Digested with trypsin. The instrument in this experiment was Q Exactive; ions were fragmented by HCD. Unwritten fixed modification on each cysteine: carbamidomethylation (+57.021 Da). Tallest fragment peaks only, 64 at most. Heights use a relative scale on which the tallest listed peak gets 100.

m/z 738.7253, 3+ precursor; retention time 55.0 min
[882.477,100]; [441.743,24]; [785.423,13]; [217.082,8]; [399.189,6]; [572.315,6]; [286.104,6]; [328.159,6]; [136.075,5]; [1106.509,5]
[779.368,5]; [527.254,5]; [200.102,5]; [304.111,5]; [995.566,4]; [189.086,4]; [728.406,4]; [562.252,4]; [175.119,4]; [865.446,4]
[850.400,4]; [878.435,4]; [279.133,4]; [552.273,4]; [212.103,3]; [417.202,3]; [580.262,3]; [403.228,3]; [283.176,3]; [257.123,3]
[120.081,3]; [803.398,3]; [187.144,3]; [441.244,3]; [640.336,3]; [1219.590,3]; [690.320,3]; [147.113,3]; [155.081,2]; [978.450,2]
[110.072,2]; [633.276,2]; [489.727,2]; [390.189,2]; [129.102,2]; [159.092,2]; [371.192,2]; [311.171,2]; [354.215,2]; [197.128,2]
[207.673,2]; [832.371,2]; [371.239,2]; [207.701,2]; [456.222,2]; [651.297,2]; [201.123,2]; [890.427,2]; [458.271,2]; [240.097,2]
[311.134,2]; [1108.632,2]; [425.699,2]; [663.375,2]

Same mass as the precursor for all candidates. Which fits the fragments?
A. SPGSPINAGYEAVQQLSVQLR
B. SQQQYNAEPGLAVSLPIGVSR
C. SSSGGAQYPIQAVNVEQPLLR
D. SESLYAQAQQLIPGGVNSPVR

The answer is SESLYAQAQQLIPGGVNSPVR, option D.

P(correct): 99%
Marked peaks:
175.119  y1
371.239  y3
458.271  y4
572.315  y5
728.406  y7
785.423  y8
882.477  y9
441.743  y9^2
995.566  y10
1108.632  y11
217.082  b2
304.111  b3
417.202  b4
580.262  b5
651.297  b6
850.400  b8
978.450  b9
1106.509  b10
1219.590  b11
354.215  y3-NH3
441.244  y4-NH3
865.446  y9-NH3
286.104  b3-H2O
399.189  b4-H2O
562.252  b5-H2O
832.371  b8-H2O
189.086  a2
155.081  internal-PG
197.128  internal-PV
200.102  internal-AQ
201.123  internal-SL
212.103  internal-PGG
257.123  internal-QQ
311.171  internal-PGGV
328.159  internal-QAQ
456.222  internal-QAQQ
136.075  imm. Y